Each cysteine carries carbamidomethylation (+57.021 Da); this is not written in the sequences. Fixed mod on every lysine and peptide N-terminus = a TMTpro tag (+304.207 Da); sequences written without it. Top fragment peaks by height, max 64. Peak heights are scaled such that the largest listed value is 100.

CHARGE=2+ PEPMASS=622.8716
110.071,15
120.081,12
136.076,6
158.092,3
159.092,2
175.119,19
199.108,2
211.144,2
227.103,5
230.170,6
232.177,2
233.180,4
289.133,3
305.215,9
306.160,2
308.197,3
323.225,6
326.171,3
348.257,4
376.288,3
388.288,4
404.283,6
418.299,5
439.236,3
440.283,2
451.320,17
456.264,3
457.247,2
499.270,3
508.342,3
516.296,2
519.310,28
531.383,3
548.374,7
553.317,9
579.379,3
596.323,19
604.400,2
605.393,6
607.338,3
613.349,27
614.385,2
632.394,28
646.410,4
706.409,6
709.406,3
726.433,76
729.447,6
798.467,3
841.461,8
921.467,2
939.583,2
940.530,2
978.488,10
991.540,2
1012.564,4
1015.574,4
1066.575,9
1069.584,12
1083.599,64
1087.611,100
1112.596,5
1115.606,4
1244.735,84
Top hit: VDIPPLMR
Reliability: near certain, 99%
Chemical formula: C50[13C]7H98N12[15N]2O14S
Monoisotopic mass: 1243.7283 Da
Mass error: +0.3 ppm
Explained intensity: 48%
Cleavages seen: 6 of 7
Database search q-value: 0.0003
Precursor neutral mass: 1243.729 Da
Peak assignments: y_1-NH3 (158.092) | y_1 (175.119) | y_2-NH3 (289.133) | whole tag (305.215) | y_2 (306.160) | int(IPP) (308.197) | int(DIP) (326.171) | a_1 (376.288) | b_1 (404.283) | int(PPLM) (439.236) | y_4-NH3 (499.270) | y_4 (516.296) | b_2 (519.310) | y_5-NH3 (596.323) | a_3 (604.400) | y_5 (613.349) | b_3-H2O (614.385) | b_3 (632.394) | y_6-NH3 (709.406) | y_6 (726.433) | b_4 (729.447) | y_7 (841.461) | b_6 (939.583) | parent (1244.735)

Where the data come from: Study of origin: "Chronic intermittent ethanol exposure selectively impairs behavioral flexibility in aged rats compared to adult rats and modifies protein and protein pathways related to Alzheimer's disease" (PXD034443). Derived from Rattus norvegicus. Conditions of this sample: material: hippocampus; time: aged (70 weeks old at start); tmt mix: ethanol gavage and water gavage rats; fraction: 8. The proteins had been digested by trypsin. Instrument: Q Exactive HF.